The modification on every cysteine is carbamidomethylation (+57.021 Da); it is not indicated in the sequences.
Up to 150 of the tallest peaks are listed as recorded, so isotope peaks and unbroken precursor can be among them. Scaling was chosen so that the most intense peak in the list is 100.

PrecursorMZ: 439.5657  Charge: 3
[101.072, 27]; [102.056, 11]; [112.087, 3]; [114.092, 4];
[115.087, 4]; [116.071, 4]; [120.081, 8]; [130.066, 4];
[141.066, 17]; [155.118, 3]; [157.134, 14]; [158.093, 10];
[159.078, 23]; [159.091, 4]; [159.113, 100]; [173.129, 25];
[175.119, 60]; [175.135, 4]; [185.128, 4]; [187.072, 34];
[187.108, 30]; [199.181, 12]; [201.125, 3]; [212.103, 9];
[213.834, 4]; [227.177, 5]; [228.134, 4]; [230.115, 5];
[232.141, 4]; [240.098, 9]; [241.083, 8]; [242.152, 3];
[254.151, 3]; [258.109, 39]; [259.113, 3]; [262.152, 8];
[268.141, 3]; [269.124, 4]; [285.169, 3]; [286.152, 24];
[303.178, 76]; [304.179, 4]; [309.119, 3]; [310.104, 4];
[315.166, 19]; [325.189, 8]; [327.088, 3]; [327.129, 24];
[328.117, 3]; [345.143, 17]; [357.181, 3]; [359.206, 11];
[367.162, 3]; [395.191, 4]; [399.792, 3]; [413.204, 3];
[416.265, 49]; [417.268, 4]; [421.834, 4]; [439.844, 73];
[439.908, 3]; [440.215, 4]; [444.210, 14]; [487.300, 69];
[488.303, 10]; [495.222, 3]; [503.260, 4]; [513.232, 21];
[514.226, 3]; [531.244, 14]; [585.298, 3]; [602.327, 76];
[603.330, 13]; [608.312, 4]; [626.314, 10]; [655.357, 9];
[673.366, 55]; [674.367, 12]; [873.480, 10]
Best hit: SVQESIADAIQR
Match probability: 99%
Mods: none | Calculated monoisotopic mass: 1315.6732 Da | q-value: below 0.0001 | Order taken from the database: S1-V2
Peak labels: immonium Q = 101.072, immonium E = 102.056, immonium R-NH3 = 112.087, internal IA-CO = 157.134, y(1)-NH3 = 158.093, internal AD-CO = 159.078, a(2) = 159.113, internal SI-CO = 173.129, y(1) = 175.119, internal IA = 185.128, internal AD = 187.072, b(2) = 187.108, internal SI = 201.125, internal VQ = 228.134, internal QE-CO = 230.115, internal QE-H2O = 240.098, internal IQ = 242.152, internal QE = 258.109, internal QE iso1 = 259.113, y(2)-H2O = 285.169, y(2)-NH3 = 286.152, y(2) = 303.178, y(2) iso1 = 304.179, b(3) = 315.166, internal QES-H2O = 327.129, internal QES = 345.143, y(3) = 416.265, y(3) iso1 = 417.268, b(4) = 444.210, y(4) = 487.300, y(4) iso1 = 488.303, b(5)-H2O = 513.232, b(5) = 531.244, y(5)-NH3 = 585.298, y(5) = 602.327, y(5) iso1 = 603.330, b(6)-H2O = 626.314, y(6)-H2O = 655.357, y(6) = 673.366, y(6) iso1 = 674.367, y(8) = 873.480

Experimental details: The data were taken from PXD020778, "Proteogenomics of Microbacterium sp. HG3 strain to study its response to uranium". The sample was sourced from Microbacterium sp. Proteins were subjected to digestion with trypsin. MS used: Q Exactive HF.